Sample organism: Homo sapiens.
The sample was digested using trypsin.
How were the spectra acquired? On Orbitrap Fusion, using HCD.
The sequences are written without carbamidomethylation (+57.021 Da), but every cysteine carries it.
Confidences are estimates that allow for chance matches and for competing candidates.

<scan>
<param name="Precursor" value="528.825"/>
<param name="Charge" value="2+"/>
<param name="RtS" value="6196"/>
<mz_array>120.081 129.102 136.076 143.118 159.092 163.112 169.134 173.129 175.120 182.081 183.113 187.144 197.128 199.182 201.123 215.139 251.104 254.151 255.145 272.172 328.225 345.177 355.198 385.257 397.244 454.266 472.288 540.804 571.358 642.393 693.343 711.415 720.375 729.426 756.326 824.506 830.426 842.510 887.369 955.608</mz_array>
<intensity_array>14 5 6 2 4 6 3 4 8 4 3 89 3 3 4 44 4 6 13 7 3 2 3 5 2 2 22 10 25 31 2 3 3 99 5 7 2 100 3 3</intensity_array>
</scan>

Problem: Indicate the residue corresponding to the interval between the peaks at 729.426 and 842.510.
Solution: The residue matching the gap of 113.084 is leucine or isoleucine (L/I), residue mass 113.084.

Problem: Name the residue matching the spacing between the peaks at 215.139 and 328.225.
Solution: The residue matching the gap of 113.086 is leucine or isoleucine (L/I), residue mass 113.084.

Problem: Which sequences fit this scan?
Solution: TLLSAVSLPR
Certainty: confident
Competing matches: none close

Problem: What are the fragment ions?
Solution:
173.129	internal-LS-CO
175.120	y(1)
183.113	internal-LS-H2O
187.144	a(2)
197.128	b(2)-H2O
201.123	internal-LS
215.139	b(2)
255.145	y(2)-NH3
272.172	y(2)
328.225	b(3)
345.177	internal-SAVS
385.257	y(3)
397.244	b(4)-H2O
472.288	y(4)
571.358	y(5)
642.393	y(6)
711.415	y(7)-H2O
729.426	y(7)
824.506	y(8)-H2O
842.510	y(8)

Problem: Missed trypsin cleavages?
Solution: Missed sites: 0.

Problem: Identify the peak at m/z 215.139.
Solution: Identity of m/z 215.139: b(2) - the first 2 residues (TL), charge 1+.

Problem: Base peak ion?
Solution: Ion y(8) is the peak at m/z 842.510: the last 8 residues (LSAVSLPR), charge 1+.